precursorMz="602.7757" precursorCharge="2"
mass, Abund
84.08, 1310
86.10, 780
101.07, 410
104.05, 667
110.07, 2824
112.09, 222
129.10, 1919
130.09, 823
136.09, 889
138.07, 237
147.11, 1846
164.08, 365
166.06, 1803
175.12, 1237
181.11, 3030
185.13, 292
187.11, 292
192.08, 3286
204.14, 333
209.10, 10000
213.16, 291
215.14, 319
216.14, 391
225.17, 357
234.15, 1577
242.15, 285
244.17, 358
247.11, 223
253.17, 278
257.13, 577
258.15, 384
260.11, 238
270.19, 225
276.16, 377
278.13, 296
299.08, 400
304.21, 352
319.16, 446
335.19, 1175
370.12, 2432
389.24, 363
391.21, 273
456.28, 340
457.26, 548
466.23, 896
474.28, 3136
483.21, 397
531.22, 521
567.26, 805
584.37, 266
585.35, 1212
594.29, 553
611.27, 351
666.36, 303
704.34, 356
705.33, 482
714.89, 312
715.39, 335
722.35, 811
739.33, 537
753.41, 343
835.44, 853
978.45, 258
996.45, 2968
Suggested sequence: AHC(+58.01)IQQMTSK
Probability correct: 0.99
Molecular formula: C48H81N15O17S2 | Precursor error: -0.6 ppm | Share of listed intensity explained: 65% | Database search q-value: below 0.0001 | Precursor neutral mass: 1203.537 Da | Order taken from the database: none
Peaks accounted for: 209.10 [b2]; 181.11 [a2]; 996.45 [y8]; 110.07 [H immonium]; 370.12 [b3]; 129.10 [y1-H2O]; 147.11 [y1]; 234.15 [y2]; 84.08 [K-NH3 immonium]; 335.19 [y3]; 466.23 [y4]; 835.44 [y7]; 130.09 [y1-NH3]; 722.35 [y6]; 567.26 [y9++]; 86.10 [L/I immonium]; 104.05 [M immonium]; 257.13 [internal QQ]; 594.29 [y5]; 739.33 [b6]; 531.22 [internal C(+58.01)IQQ]; 705.33 [y6-NH3]; 101.07 [Q immonium]; 299.08 [internal HC(+58.01)]; 483.21 [b4]; 216.14 [y2-H2O]; 704.34 [y6-H2O]; 242.15 [internal IQ]

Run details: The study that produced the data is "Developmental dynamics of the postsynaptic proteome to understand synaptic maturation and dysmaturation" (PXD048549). Organisms in this study: Callithrix jacchus and Mus musculus. The proteins underwent trypsin digestion. Instrument used: Q Exactive HF-X. Fragmentation used: HCD.